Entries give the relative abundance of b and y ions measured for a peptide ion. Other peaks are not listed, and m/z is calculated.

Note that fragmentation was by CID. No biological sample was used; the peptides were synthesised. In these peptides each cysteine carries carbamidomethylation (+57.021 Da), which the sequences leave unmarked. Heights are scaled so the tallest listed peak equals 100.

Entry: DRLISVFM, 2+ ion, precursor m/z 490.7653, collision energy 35
150.058 16 y1
272.135 2 b2
297.127 100 y2
342.706 1 b6++
385.219 4 b3
396.195 5 y3
416.240 32 b7++
433.252 1 y7++
483.227 22 y4
498.303 52 b4
585.336 8 b5
596.311 2 y5
684.404 97 b6
709.395 2 y6
831.472 87 b7

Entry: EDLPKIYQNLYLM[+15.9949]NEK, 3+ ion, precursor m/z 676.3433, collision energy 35
195.603 1 y3++
245.077 3 b2
269.121 1 y4++
276.155 2 y2
292.158 1 b5++
325.663 4 y5++
358.161 4 b3
390.198 5 y3
407.194 14 y6++
430.232 2 b7++
455.214 1 b4
463.736 5 y7++
494.261 2 b8++
520.758 5 y8++
537.234 17 y4
551.282 10 b9++
583.309 2 b5
584.787 35 y9++
607.824 20 b10++
650.318 66 y5
666.319 1 y10++
696.393 4 b6
722.861 2 y11++
745.898 5 b12++
786.908 3 y12++
813.381 100 y6
819.416 5 b13++
835.435 28 y13++
859.456 4 b7
876.437 2 b14++
891.977 8 y14++
926.465 8 y7
940.959 4 b15++
949.490 1 y15++
987.515 2 b8
1040.508 11 y8
1101.557 5 b9
1168.567 1 y9
1214.642 3 b10
1377.705 1 b11
1490.789 1 b12

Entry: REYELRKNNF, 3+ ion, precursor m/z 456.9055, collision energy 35
143.579 1 b2++
166.086 5 y1
261.637 1 y4++
339.688 1 y5++
346.174 1 b5++
394.172 1 y3
449.214 3 b3
460.751 1 y7++
488.272 14 b7++
522.267 2 y4
545.294 24 b8++
578.257 100 b4
606.804 1 y9++
678.368 1 y5
691.341 1 b5
791.452 1 y6
847.442 1 b6
920.495 1 y7
1083.558 1 y8
1212.601 1 y9

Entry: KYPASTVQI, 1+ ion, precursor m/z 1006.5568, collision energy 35
292.166 1 b2
359.229 2 y3
389.218 1 b3
460.255 5 b4
460.277 5 y4
547.287 6 b5
547.309 6 y5
618.346 1 y6
648.335 7 b6
715.398 100 y7
747.404 63 b7
875.462 46 b8
878.462 33 y8

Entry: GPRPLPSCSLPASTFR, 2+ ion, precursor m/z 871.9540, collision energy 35
311.183 18 b3
322.187 5 y2
408.235 2 b4
423.235 9 y3
433.221 4 b8++
439.740 4 y8++
510.267 8 y4
519.755 4 y9++
521.319 9 b5
533.279 4 b10++
563.271 5 y10++
581.304 3 y5
611.798 5 y11++
617.324 7 b12++
618.372 7 b6
668.340 12 y12++
678.357 33 y6
705.404 6 b7
711.364 7 b14++
716.866 7 y13++
791.441 12 y7
794.917 40 y14++
843.443 34 y15++
865.435 5 b8
878.473 10 y8
952.467 11 b9
1038.504 15 y9
1065.551 53 b10
1125.536 6 y10
1162.604 9 b11
1222.589 74 y11
1233.641 19 b12
1320.673 7 b13
1335.673 2 y12
1421.721 9 b14
1432.725 100 y13
1568.789 22 b15
1588.826 1 y14

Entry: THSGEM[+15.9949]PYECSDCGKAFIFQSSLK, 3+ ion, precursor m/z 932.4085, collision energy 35
260.197 1 y2
326.146 5 b3
330.126 1 b6++
347.229 3 y3
355.198 1 y6++
383.167 5 b4
434.261 11 y4
460.184 4 b8++
485.274 3 y8++
512.210 7 b5
524.706 5 b9++
562.320 10 y5
584.840 5 y10++
613.351 7 y11++
648.237 2 b11++
659.245 28 b6
693.366 54 y12++
709.388 18 y6
756.298 15 b7
785.766 14 b13++
814.277 12 b14++
822.472 26 y7
874.411 26 y15++
878.324 33 b15++
919.361 13 b8
969.540 26 y8
987.377 7 b17++
1020.464 9 y17++
1040.578 35 y9
1043.919 13 b18++
1048.404 16 b9
1068.990 70 y18++
1142.508 29 y19++
1168.672 7 y10
1207.029 6 y20++
1224.998 8 b21++
1225.694 9 y11
1235.540 100 y21++
1268.514 9 b22++
1295.467 11 b11
1385.725 9 y12
1410.494 21 b12
1500.752 2 y13
1570.524 3 b13
1587.784 2 y14
1627.546 4 b14
1747.814 3 y15
1973.746 1 b17

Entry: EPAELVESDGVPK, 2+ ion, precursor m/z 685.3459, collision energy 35
227.103 1 b2
244.166 43 y2
298.140 1 b3
343.234 2 y3
400.255 7 y4
415.716 1 y8++
427.182 1 b4
472.258 1 y9++
515.282 8 y5
536.780 2 y10++
540.266 3 b5
572.298 4 y11++
602.314 32 y6
639.335 5 b6
731.357 100 y7
768.377 3 b7
830.425 80 y8
855.409 1 b8
943.509 40 y9
970.436 3 b9
1027.458 2 b10
1072.552 5 y10
1126.526 19 b11
1143.589 3 y11
1223.579 1 b12